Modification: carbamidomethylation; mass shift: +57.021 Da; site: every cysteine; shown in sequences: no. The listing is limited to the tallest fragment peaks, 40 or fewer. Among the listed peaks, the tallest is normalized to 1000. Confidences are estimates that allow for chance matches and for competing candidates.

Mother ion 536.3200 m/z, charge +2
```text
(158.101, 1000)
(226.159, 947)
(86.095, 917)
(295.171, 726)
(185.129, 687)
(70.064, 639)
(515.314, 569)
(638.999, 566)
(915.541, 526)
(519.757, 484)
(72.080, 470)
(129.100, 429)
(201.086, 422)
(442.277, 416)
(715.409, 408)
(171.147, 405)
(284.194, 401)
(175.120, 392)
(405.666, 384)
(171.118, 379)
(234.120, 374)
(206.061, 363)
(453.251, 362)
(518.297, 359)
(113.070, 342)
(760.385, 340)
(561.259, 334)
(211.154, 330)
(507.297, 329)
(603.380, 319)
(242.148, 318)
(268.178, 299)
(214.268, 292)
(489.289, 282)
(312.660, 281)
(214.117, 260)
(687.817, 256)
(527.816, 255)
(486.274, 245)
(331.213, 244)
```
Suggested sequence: RVNFIPGLR (90%)
Theoretical neutral mass: 1070.6349 Da | Precursor mass error: -8.8 ppm | Protein: Pyruvate dehydrogenase E1 component subunit alpha (PDHA2, A0A5F5PZG6) | Location: 294-302 | Organism: Equus caballus | Measured neutral mass: 1070.625 Da | Order taken from the database: V2-I5, P6-L8
Labelled peaks:
P immonium 70.06
V immonium 72.08
L/I immonium 86.10
y1 175.12
y4 442.28
precursor-17^2+ 527.82
y8 915.54

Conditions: Species: Equus caballus. Peptides were generated by digestion with trypsin. Fragmentation: CID.